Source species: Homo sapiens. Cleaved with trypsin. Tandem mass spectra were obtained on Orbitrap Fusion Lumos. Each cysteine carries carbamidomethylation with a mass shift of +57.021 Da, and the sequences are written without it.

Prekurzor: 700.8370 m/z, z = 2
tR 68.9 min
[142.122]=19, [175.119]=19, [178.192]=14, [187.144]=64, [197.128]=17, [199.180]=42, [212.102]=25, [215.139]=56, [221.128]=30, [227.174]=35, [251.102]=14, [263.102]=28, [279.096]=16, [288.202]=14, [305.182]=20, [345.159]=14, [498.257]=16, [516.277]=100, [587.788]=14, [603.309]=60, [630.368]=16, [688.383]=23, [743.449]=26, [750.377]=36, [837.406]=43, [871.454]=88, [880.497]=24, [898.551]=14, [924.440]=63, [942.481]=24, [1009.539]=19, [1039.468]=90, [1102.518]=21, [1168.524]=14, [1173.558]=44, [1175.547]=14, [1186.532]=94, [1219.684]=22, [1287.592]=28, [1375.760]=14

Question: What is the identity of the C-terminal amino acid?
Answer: K, that is, lysine.

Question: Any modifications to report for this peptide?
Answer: No.

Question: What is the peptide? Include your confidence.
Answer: LTFDSSFSPNTGK - 0.99

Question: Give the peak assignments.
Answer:
ion	m/z
y(3)	305.182
y(5)	516.277
y(6)	603.309
y(7)	750.377
y(8)	837.406
y(9)	924.440
y(10)	1039.468
y(11)	1186.532
y(12)	1287.592
b(2)	215.139
y(11)-H2O	1168.524
b(2)-H2O	197.128
a(2)	187.144
int(PN)	212.102
int(FD)	263.102

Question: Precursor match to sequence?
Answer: That is an error of -1.8 ppm, since the calculated m/z is 700.8383.

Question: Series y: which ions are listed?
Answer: y3, y5, y6, y7, y8, y9, y10, y11 and y12.

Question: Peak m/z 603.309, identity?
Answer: Assignment for m/z 603.309: y(6), i.e. the last 6 residues (SPNTGK), charge 1+.